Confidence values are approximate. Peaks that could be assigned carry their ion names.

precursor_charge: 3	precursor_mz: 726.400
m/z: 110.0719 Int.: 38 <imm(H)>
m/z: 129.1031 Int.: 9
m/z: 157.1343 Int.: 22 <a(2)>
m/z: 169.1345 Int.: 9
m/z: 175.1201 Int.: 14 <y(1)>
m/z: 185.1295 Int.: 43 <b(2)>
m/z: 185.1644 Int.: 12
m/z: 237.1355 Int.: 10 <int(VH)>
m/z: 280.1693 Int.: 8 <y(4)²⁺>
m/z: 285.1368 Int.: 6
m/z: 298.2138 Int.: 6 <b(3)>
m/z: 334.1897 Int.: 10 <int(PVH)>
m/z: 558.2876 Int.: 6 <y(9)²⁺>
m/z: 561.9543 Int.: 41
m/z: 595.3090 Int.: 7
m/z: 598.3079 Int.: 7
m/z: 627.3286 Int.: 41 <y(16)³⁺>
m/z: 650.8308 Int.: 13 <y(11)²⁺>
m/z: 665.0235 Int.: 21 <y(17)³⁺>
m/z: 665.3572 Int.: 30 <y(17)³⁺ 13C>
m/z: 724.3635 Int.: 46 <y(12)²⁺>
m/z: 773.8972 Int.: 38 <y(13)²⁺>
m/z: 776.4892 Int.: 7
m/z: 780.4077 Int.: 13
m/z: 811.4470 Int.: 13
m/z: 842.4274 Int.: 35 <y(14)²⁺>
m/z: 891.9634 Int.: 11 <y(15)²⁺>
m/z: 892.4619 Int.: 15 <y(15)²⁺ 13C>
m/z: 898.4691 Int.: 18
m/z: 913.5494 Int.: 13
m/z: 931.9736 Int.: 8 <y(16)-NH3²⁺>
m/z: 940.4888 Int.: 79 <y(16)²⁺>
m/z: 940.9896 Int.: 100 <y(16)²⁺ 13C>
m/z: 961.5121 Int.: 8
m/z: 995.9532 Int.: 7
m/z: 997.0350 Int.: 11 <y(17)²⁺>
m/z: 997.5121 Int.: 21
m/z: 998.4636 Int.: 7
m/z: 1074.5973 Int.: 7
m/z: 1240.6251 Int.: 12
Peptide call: AILPVHVFGQPVNMDEVRR (99%)
Mods: none
Explained intensity: 74%
Protein match: DegT/DnrJ/EryC1/StrS aminotransferase family (DEACI_2080, A0A8S0W5I1)
Location: 121-139
Measured neutral mass: 2176.178 Da

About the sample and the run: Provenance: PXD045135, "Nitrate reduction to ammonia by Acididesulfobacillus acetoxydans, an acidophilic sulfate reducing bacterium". Sample organism: Acididesulfobacillus acetoxydans. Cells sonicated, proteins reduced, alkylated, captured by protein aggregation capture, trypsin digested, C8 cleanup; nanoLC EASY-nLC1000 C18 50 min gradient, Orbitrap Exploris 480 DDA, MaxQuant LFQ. The sample: strain: DSM 29876; material: cells; medium: anoxic basal medium with glycerol and yeast extract; time: mid-exponential phase; treatment: nitrate as electron acceptor (20 mM nitrate). Enzymatic digestion was performed using trypsin. Run on Orbitrap Exploris 480, fragmented with HCD.